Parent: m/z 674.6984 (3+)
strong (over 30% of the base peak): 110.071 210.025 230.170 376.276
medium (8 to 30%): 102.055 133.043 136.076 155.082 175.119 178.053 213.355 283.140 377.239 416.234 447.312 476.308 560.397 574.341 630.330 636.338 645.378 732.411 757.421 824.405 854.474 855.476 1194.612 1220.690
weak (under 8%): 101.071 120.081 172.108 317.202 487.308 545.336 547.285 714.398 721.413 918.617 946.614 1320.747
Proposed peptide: (+229.16)-SLGSASPGPGQPPLSSPTR [99%]
PTMs: a TMT 6/10/11-plex tag on the N-terminus; Formula: C84[13C]4H145N24[15N]O29; Theoretical neutral mass: 2021.0745 Da; Share of listed intensity explained: 39%; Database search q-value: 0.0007; Protein match: Palmitoyltransferase ZDHHC5 (ZDHHC5, Q9C0B5); Residues: 679-697; Measured neutral mass: 2021.073 Da; Order taken from the database: L2-G3, P7-Q11, P13-L14, S15-T18
Fragment assignments: 175.12 = y1+ | 547.29 = y5+ | 757.42 = y7+ | 854.47 = y8+ | 317.20 = b1+ | 487.31 = b3+ | 574.34 = b4+ | 645.38 = b5+ | 732.41 = b6+ | 714.40 = b6-H2O+ | 101.07 = imm(Q) | 230.17 = cleaved tag | 855.48 = y8+ 13C

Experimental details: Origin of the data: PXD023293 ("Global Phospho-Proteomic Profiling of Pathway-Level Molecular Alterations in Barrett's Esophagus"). Sample: Homo sapiens. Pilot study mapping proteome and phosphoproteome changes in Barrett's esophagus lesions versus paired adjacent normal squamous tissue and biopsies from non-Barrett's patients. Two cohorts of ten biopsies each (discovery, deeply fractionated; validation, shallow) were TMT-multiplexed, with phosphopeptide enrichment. Sample details: material: esophageal biopsy; multiplexed: Barrett's esophagus, paired adjacent normal and non-Barrett's control biopsies. The digestion used trypsin. Source instrument: Q Exactive HF-X. The peak lists were processed by MaxQuant, which moves fragments of known charge to their 1+ m/z.